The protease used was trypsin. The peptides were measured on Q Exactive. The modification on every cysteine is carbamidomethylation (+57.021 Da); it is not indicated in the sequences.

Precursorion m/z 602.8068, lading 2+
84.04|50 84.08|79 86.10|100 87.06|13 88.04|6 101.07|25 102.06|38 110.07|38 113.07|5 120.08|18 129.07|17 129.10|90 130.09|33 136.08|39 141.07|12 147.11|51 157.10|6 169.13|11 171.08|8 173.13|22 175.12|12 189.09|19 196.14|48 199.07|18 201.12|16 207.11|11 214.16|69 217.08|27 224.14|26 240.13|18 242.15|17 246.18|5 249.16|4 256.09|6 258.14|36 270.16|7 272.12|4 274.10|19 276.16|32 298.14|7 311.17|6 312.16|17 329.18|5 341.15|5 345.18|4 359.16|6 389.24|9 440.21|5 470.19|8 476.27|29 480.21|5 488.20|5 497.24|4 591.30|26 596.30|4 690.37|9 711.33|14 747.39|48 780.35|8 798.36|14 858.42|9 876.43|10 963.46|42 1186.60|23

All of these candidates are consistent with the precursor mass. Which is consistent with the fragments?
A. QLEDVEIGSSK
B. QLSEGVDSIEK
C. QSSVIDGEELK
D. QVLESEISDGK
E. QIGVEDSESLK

Choice B, QLSEGVDSIEK. b and y ions matched in the spectrum: 3 for A, 11 for B, 2 for C, 1 for D and 4 for E.

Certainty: very high
Fragment assignments:
mz,ion
147.11,y1
276.16,y2
389.24,y3
476.27,y4
591.30,y5
690.37,y6
747.39,y7
876.43,y8
963.46,y9
242.15,b2
329.18,b3
129.10,y1-H2O
130.09,y1-NH3
258.14,y2-H2O
858.42,y8-H2O
224.14,b2-H2O
311.17,b3-H2O
312.16,b3-NH3
440.21,b4-H2O
497.24,b5-H2O
596.30,b6-H2O
711.33,b7-H2O
798.36,b8-H2O
101.07,a1
214.16,a2
157.10,internal GV
173.13,internal LS-CO
189.09,internal SE-CO
199.07,internal SE-H2O
201.12,internal LS
217.08,internal SE
256.09,internal SEG-H2O
272.12,internal GVD
274.10,internal SEG
359.16,internal GVDS
84.04,immonium E-H2O
84.08,immonium K-NH3
86.10,immonium L/I
88.04,immonium D
102.06,immonium E